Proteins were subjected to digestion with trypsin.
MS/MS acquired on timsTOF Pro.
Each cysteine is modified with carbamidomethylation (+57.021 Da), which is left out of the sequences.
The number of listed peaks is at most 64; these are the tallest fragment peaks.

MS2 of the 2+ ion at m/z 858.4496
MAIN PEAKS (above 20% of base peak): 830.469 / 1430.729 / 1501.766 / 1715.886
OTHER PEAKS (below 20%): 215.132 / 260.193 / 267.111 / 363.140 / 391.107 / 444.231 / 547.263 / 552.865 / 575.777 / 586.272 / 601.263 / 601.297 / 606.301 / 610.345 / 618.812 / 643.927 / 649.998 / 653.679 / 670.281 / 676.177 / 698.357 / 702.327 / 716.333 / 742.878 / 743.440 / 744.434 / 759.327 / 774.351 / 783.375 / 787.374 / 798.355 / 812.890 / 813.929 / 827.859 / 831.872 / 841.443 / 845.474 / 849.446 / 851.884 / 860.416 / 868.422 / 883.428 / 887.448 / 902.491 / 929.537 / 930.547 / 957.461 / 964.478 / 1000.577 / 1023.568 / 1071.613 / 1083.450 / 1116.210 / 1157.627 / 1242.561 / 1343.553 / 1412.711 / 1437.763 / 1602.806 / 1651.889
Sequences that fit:
1. ITAPDM(+15.99)AAVSGAANVAIK (very strong, 99%)
Formula: C73H126N20O25S; Bonds covered: 9 of 17; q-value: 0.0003; Order not fixed by the main ion series: P4-M6, G11-A16, I17-K18
Peaks accounted for: 260.19 -> y2 | 743.44 -> y8 | 830.47 -> y9 | 929.54 -> y10 | 1000.58 -> y11 | 1071.61 -> y12 | 1430.73 -> y15 | 1501.77 -> y16 | 1602.81 -> y17 | 716.33 -> b7 | 787.37 -> b8 | 1412.71 -> y15-H2O | 1437.76 -> y16-CH4SO | 742.88 -> y16-NH3++ | 868.42 -> b9-H2O | 849.45 -> parent-H2O++ | 1715.89 -> parent | 601.26 -> int PDM(+15.99)AAV